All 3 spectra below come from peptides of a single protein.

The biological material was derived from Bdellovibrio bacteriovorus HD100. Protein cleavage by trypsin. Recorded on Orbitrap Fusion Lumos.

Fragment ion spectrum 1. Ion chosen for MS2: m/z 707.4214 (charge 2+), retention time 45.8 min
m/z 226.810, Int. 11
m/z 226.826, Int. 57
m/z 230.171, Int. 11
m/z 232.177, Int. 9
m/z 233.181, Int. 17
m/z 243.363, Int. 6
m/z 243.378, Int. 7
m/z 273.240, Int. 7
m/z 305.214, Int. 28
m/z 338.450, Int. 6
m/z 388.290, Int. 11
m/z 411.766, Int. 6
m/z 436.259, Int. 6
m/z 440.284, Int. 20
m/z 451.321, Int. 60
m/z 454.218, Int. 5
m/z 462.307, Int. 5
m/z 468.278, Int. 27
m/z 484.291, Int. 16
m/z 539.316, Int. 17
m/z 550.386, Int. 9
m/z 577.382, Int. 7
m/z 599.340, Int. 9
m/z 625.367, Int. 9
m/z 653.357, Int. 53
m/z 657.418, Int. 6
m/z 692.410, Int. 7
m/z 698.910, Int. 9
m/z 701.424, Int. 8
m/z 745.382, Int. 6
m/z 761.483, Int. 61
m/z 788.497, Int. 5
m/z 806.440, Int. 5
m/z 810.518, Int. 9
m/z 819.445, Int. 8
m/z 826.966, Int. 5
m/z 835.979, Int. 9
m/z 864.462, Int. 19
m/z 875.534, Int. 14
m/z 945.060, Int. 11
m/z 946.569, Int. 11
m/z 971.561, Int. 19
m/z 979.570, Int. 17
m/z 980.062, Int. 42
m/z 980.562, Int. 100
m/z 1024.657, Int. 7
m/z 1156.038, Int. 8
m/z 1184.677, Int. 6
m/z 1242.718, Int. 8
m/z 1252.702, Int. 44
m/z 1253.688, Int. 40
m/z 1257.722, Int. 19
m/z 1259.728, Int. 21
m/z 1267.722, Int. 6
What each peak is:
- y1 +K(tmtpro), 451.321
- y2 +V, 550.386
- y4 +PN, 761.483
- y5 +N, 875.534
- y6 +A, 946.569
- b1 +(tmtpro)-Y, 468.278
- b2 +A, 539.316
- b3 +N, 653.357
- b5 +PN, 864.462
- a1, 440.284
- a3, 625.367
- prec-NH3^2+, 698.910
- intact tag, 305.214
Proposed sequence: (tmtpro)-YANPNVK(tmtpro)
Conf.: 99%
Alternative assignments: none in contention

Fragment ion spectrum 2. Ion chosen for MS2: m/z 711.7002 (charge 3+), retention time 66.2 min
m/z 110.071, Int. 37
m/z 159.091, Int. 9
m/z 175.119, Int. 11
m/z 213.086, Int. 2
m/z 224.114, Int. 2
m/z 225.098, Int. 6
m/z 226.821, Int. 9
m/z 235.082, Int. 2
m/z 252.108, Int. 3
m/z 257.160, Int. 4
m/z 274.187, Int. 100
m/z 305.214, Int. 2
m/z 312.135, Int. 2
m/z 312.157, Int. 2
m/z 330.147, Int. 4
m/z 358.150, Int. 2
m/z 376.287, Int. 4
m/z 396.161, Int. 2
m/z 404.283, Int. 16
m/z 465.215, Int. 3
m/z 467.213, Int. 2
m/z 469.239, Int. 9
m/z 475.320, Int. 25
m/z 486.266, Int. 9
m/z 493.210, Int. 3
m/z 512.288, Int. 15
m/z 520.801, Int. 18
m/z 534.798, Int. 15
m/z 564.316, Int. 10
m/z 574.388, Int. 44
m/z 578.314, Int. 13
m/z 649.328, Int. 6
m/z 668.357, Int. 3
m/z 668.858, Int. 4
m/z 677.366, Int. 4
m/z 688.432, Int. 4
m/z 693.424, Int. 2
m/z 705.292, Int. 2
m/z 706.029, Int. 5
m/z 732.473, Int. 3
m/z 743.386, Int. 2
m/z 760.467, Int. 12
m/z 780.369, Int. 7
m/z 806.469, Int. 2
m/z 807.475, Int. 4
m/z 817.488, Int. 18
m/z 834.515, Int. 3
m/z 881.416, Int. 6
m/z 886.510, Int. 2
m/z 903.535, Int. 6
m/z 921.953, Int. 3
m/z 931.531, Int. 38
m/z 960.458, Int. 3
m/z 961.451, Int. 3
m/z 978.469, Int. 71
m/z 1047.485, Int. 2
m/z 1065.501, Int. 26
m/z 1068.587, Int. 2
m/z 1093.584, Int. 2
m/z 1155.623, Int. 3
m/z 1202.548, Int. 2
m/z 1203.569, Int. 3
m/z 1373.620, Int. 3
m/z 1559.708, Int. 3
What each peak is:
- y1 +R, 175.119
- y2 +V, 274.187
- y4 +PD, 486.266
- y5 +Y, 649.328
- y6 +M, 780.369
- y7 +T, 881.416
- y8 +P, 978.469
- y9 +S, 1065.501
- y12 +GNH, 1373.620
- y13 +W, 1559.708
- b1 +(tmtpro)-V, 404.283
- b2 +A, 475.320
- b3 +V, 574.388
- b4 +W, 760.467
- b5 +G, 817.488
- b6 +N, 931.531
- b7 +H, 1068.587
- b7^2+, 534.798
- b8 +S, 1155.623
- b8^2+, 578.314
- b10^2+ +PT, 677.366
- y2-NH3, 257.160
- y4-NH3, 469.239
- y8-H2O, 960.458
- y8-NH3, 961.451
- y9-H2O, 1047.485
- b10-H2O^2+, 668.357
- a1, 376.287
- a4, 732.473
- a6, 903.535
- prec-NH3^3+, 706.029
- internal-PD, 213.086
- internal-NH-CO, 224.114
- internal-HS, 225.098
- internal-NH, 252.108
- internal-PTM-H2O, 312.135
- internal-PDV, 312.157
- internal-PTM, 330.147
- internal-WGN, 358.150
- internal-TMY, 396.161
- internal-PTMY, 493.210
- internal-PTMYPD, 705.292
- immonium H, 110.071
- immonium W, 159.091
- intact tag, 305.214
- b10-H2O^2+ iso1, 668.858
Proposed sequence: (tmtpro)-VAVWGNHSPTMYPDVR
Conf.: 99%
Alternative assignments: none in contention

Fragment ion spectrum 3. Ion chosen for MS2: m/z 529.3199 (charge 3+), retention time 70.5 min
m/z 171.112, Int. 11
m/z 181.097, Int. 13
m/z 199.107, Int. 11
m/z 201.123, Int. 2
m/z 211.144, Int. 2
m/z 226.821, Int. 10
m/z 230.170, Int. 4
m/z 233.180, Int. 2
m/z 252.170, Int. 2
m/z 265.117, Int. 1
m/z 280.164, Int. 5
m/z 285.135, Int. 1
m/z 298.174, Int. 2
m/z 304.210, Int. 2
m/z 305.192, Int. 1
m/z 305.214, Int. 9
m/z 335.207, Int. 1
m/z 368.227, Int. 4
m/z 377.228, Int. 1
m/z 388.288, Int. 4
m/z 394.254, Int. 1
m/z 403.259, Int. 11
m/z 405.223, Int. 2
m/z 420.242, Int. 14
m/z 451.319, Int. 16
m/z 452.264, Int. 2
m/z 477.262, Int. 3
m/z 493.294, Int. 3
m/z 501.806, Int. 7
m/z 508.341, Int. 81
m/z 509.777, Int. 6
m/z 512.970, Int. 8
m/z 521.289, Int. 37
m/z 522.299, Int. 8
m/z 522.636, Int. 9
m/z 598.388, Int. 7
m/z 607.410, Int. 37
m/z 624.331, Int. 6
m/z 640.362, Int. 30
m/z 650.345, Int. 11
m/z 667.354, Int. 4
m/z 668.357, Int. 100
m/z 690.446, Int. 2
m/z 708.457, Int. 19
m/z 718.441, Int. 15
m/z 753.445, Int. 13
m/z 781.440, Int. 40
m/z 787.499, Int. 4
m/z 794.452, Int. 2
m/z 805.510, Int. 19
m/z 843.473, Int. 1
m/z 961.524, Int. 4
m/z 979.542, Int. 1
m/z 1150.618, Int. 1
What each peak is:
- y1 +K(tmtpro), 451.319
- y2 +G, 508.341
- y3 +V, 607.410
- y3^2+, 304.210
- y4 +T, 708.457
- y5 +P, 805.510
- y5^2+, 403.259
- b1 +(tmtpro)-D, 420.242
- b2 +T, 521.289
- b3 +F, 668.357
- b4 +I, 781.440
- b6 +PT, 979.542
- y4-H2O, 690.446
- y5-H2O, 787.499
- y5-H2O^2+, 394.254
- b3-H2O, 650.345
- b6-H2O, 961.524
- a2, 493.294
- a3, 640.362
- a4, 753.445
- internal-PT-CO, 171.112
- internal-PT-H2O, 181.097
- internal-PT, 199.107
- internal-TV, 201.123
- internal-IP, 211.144
- internal-PTV-H2O, 280.164
- internal-PTV, 298.174
- intact tag, 305.214
Proposed sequence: (tmtpro)-DTFIPTVGK(tmtpro)
Conf.: 99%
Alternative assignments: none in contention

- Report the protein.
  Malate dehydrogenase (mdh, P61973).

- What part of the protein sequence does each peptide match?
  YANPNVK (121-127), VAVWGNHSPTMYPDVR (186-201), DTFIPTVGK (227-235).

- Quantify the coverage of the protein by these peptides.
  Sequence coverage: 32/335 residues, 10%.